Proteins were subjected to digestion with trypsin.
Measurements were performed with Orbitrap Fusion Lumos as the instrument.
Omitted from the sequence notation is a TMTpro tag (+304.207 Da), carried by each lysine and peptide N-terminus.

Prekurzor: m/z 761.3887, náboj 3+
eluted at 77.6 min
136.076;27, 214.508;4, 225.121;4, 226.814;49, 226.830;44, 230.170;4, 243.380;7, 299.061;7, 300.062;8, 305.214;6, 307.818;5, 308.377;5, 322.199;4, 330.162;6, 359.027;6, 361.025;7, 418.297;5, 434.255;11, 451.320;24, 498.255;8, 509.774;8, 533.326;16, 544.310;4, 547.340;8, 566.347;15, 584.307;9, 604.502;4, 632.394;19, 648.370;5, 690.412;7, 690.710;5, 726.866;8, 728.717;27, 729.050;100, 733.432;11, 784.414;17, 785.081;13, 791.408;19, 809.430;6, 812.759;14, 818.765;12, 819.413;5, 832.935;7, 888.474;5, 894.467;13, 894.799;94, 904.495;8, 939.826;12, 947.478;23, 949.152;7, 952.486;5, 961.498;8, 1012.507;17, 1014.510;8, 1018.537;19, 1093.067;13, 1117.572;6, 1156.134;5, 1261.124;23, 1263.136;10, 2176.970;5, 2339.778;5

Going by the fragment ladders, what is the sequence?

The precursor has m/z 761.3887 and charge 3+, which gives a neutral mass of 2281.144 Da.

Take water plus a proton (19.018) as the start and read the y series from the C-terminus:
y1 451.320: +432.302 = K(+304.21)
y2 566.347: +115.027 = D
y ion 784.414: +218.067 = perhaps A + M(+15.99), or M + S (order unknown)
y ion 947.478: +163.064 = Y
Remaining mass between the last y ion and MH+: 1334.67 = a stretch of undetermined residues

The b series goes from the N-terminus, and its starting value is a proton (1.007):
b1 418.297: +417.290 = L/I with the terminal +304.21
b2 547.340: +129.043 = E
b4 791.408: +244.068 = perhaps D + E (order unknown)
b5 904.495: +113.087 = L/I
b ion 1018.537: +114.042 = maybe N, or G + G

Given the precursor mass, the b ion at 1018.537 and the y ion at 947.478 break bonds that are 317.14 apart: a stretch of undetermined residues

Together the steps give LE[gap 244.068]L[gap 114.042][gap 317.14]Y[gap 218.067]DK, with each open stretch written as its mass. I and L are not distinguished.

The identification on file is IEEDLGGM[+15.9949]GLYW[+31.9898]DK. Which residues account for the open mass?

ED accounts for the 244.068 gap (calc. 244.070).
GG accounts for the 114.042 gap (calc. 114.043).
M[+15.9949]GL accounts for the 317.14 gap (calc. 317.141).
W[+31.9898] accounts for the 218.067 gap (calc. 218.069).
Calculated mass 2281.143 Da; observed 2281.144 Da.

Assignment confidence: 90%
Annotated peaks: Y immonium (136.076) | tag ion (305.214) | b1 (418.297) | y1 (451.320) | b2 (547.340) | y2 (566.347) | y3 (784.414) | b4 (791.408) | b5 (904.495) | y4 (947.478) | b7 (1018.537)